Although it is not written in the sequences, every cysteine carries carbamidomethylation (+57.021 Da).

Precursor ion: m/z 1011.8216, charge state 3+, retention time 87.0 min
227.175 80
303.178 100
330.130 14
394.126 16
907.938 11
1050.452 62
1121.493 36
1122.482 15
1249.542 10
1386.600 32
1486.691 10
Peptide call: ILVDDYVTVSDGTGIVHQAPAYGEDDQR (confidence 60%); else other (confidence 40%)
Measured neutral mass: 3032.443 Da
Assignments: 303.18 y2, 1050.45 y9, 1121.49 y10, 1249.54 y11, 1386.60 y12, 227.18 b2, 330.13 internal-VDD, 394.13 internal-DDY

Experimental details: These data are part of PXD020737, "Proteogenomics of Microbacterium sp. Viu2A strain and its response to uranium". Organism of origin: Microbacterium sp. Recorded for this sample: strain: Viu2A. Digestion was done with trypsin. Note that the instrument was Q Exactive HF.